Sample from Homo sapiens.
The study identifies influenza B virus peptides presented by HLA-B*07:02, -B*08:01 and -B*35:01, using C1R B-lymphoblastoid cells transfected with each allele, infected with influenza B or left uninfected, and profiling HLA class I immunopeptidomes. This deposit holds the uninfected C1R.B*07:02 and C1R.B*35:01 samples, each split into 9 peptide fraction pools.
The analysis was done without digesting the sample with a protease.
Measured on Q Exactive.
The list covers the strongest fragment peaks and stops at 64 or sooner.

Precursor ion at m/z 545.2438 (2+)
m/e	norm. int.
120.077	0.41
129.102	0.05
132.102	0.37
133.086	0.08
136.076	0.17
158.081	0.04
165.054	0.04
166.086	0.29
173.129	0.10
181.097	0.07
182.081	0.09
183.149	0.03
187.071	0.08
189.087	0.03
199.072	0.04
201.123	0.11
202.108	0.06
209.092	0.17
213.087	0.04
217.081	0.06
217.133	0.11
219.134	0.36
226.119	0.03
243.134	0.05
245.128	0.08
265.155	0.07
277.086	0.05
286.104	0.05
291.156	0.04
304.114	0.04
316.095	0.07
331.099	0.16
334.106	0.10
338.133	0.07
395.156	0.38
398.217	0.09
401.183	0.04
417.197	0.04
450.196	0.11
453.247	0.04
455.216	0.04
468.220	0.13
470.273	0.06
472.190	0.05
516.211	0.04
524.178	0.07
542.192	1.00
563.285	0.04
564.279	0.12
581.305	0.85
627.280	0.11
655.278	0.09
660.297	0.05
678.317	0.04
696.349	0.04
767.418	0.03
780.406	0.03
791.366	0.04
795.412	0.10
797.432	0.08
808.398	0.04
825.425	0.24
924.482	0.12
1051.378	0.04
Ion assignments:
132.102 → y1 +L
219.134 → y2 +S
209.092 → b2 +(pyro)-QP
338.133 → b3 +E
395.156 → b4 +G
542.192 → b5 +M(ox)
655.278 → b6 +I
201.123 → y2-H2O
417.197 → y4-H2O
524.178 → b5-H2O
181.097 → a2
627.280 → a6
286.104 → internal SES-H2O
304.114 → internal SES
316.095 → internal EGM(ox)-H2O
334.106 → internal EGM(ox)
ID: (pyro)-QPEGM(ox)ISESL
Estimated confidence: 99%
PTMs: cyclisation to pyroglutamate on the N-terminus and oxidation on M5
Molecular formula: C45H72N10O19S
Theoretical neutral mass: 1088.4696 Da
Intensity explained: 40%
Cleavages seen: 7 of 9
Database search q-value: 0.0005
Protein: Double-stranded RNA-specific adenosine deaminase (ADAR, P55265)
Organism: Homo sapiens